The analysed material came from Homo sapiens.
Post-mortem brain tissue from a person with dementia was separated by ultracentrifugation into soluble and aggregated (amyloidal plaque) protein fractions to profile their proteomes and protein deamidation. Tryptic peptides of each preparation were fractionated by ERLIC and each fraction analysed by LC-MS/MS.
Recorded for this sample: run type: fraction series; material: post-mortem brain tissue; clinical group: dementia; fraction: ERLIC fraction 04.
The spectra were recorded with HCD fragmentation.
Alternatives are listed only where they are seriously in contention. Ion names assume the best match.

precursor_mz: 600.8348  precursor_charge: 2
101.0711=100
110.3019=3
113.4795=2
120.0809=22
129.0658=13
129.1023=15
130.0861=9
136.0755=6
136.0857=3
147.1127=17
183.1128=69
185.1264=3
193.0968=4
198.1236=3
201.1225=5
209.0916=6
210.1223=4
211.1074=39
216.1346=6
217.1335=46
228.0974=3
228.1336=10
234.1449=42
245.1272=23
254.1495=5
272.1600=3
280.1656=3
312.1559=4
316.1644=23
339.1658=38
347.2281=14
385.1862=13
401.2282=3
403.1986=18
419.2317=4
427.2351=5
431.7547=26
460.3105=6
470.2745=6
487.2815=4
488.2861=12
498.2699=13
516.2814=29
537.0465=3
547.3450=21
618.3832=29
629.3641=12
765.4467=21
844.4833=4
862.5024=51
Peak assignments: immonium Q = 101.0711, immonium F = 120.0809, y1-H2O = 129.1023, y1-NH3 = 130.0861, y1 = 147.1127, a2 = 183.1128, b2-H2O = 193.0968, int. SL = 201.1225, b2 = 211.1074, y2-H2O = 216.1346, int. PF-CO = 217.1335, int. VQ = 228.1336, y2 = 234.1449, int. PF = 245.1272, int. ASL-H2O = 254.1495, int. ASL = 272.1600, int. PFA = 316.1644, b3 = 339.1658, y3 = 347.2281, int. PFAS = 403.1986, int. FASL = 419.2317, y8²⁺ = 431.7547, y4 = 460.3105, int. PFASL = 516.2814, y5 = 547.3450, y6 = 618.3832, int. PFASLI = 629.3641, y7 = 765.4467, y8 = 862.5024
Peptide: [Gln->pyro-Glu]-QVQPFASLISK
Confidence: 0.99
Mods: cyclisation to pyroglutamate on the N-terminus
Precursor error: +0.0 ppm
Share of listed intensity explained: 86%
Backbone bonds with an ion: 9 of 10
Protein match: NAD-dependent protein deacetylase sirtuin-2 (SIRT2, Q8IXJ6)
Position in protein: 265-275
Neutral mass: 1199.655 Da